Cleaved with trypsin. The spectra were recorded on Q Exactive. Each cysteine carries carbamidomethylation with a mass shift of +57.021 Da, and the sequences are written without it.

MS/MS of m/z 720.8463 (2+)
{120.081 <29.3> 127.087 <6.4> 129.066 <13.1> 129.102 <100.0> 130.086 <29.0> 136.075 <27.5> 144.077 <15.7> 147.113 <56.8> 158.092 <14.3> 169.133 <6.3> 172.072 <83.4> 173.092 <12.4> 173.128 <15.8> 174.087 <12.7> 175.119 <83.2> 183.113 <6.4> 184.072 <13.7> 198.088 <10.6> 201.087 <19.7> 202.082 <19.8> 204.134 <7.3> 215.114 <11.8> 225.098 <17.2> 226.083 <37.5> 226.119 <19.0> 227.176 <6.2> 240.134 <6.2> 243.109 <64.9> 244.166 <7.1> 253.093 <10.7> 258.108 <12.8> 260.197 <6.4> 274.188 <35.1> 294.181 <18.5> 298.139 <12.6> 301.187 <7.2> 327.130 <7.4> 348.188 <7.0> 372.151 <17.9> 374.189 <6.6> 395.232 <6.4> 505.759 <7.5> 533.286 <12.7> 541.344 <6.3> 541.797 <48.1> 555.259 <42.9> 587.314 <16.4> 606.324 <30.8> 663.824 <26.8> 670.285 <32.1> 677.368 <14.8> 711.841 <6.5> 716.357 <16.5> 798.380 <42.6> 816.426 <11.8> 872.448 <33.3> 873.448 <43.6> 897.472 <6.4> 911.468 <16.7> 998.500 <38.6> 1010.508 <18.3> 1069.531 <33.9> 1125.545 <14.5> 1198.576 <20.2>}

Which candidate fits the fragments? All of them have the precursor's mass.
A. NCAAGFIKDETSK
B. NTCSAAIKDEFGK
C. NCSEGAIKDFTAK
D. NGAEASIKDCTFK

D, namely NGAEASIKDCTFK. b and y ions that find a matching peak: 2 for A, 4 for B, 2 for C and 14 for D.

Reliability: 99%
Peak assignments: 120.081 -> immonium F; 129.066 -> int. GA; 129.102 -> y1-H2O; 130.086 -> y1-NH3; 144.077 -> a2; 147.113 -> y1; 172.072 -> b2; 173.092 -> int. AE-CO; 201.087 -> int. AE; 215.114 -> a3; 225.098 -> b3-H2O; 226.083 -> b3-NH3; 243.109 -> b3; 258.108 -> int. GAE; 294.181 -> y2; 372.151 -> b4; 395.232 -> y3; 555.259 -> y4; 663.824 -> y12(2+); 670.285 -> y5; 711.841 -> precursor-H2O(2+); 798.380 -> y6; 911.468 -> y7; 998.500 -> y8; 1069.531 -> y9; 1198.576 -> y10